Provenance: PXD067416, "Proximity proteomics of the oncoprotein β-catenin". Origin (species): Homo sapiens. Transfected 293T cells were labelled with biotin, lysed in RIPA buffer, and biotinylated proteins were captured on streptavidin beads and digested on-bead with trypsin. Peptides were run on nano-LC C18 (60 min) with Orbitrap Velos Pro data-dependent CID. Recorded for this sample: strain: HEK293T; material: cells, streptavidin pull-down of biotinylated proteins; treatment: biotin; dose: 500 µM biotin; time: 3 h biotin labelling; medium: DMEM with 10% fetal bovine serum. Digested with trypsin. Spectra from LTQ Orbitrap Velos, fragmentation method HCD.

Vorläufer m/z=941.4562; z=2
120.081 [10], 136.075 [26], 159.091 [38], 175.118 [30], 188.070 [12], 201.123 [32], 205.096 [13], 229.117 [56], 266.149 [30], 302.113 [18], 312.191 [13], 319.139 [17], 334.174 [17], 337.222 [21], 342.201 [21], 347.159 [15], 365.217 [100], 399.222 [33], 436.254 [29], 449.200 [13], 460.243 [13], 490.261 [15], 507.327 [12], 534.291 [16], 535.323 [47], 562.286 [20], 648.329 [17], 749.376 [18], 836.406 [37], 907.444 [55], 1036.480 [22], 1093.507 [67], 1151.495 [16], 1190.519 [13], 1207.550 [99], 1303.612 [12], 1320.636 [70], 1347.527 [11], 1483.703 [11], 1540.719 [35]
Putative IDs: {"DLLGYLNGEASTSASIDR": "90%"}
Modifications: none
Bond coverage: 13 of 17
Protein's organism: Homo sapiens
Residues the ladder does not order: D1-L2, S13-A14, S15-D17
Peak assignments:
120.081 [10] ?, 136.075 [26] immonium Y, 159.091 [38] ?, 175.118 [30] y1, 188.070 [12] ?, 201.123 [32] a2, 205.096 [13] ?, 229.117 [56] b2, 266.149 [30] ?, 302.113 [18] ?, 312.191 [13] ?, 319.139 [17] ?, 334.174 [17] int. LGY, 337.222 [21] ?, 342.201 [21] b3, 347.159 [15] ?, 365.217 [100] ?, 399.222 [33] b4, 436.254 [29] ?, 449.200 [13] ?, 460.243 [13] ?, 490.261 [15] y4, 507.327 [12] ?, 534.291 [16] a5, 535.323 [47] ?, 562.286 [20] b5, 648.329 [17] y6, 749.376 [18] y7, 836.406 [37] y8, 907.444 [55] y9, 1036.480 [22] y10, 1093.507 [67] y11, 1151.495 [16] ?, 1190.519 [13] y12-NH3, 1207.550 [99] y12, 1303.612 [12] b13-H2O, 1320.636 [70] y13, 1347.527 [11] ?, 1483.703 [11] y14, 1540.719 [35] y15
Likely interfering peptide: AVPPAVPTDDGWDNQNW (2+, m/z 941.42): y1 205.096, y2 319.139, b4 365.217, b5 436.254, b6 535.323, y11 1347.527